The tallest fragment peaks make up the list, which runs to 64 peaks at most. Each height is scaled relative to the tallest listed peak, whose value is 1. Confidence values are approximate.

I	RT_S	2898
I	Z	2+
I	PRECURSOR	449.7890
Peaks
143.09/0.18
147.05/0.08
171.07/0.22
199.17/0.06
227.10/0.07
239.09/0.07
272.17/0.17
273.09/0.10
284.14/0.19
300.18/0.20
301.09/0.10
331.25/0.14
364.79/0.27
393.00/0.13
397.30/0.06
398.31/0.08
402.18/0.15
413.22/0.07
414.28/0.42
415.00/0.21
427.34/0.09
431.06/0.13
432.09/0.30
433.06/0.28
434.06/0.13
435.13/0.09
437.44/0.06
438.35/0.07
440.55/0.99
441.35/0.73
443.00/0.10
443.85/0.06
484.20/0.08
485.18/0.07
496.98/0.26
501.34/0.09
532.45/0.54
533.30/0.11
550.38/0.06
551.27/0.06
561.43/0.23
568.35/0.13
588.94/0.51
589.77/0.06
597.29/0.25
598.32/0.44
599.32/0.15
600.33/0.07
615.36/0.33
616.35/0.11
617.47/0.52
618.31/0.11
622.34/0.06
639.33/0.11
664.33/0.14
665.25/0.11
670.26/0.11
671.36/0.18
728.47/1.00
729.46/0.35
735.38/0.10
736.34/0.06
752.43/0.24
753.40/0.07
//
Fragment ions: a2 143.09, y1 147.05, b2 171.07, b3 284.14, y3 331.25, y7^2 364.79, b4 398.31, y4 402.18, precursor-18^2 440.55, y5-17 484.20, y5 501.34, b6-18 550.38, b6 568.35, y6 615.36, y6 M+1 616.35, b7-17 622.34, b7 639.33, y7 728.47, y7 M+1 729.46, b8-17 735.38, b8-17 M+1 736.34, b8 752.43, b8 M+1 753.40
Peptide matches:
#1 GILNVAAIK: 0.90
#2 GIINVAAIK: 0.05
The I/L forms fit the peaks equally well.
Chemical formula: C41H75N11O11; Calculated monoisotopic mass: 897.5648 Da; Precursor error: -1.5 ppm; Explained intensity: 40%; Residues the ladder does not order: G1-I2

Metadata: For digestion, trypsin was used. Fragmentation method: CID. The fragment scans are low resolution (about ±0.5 m/z).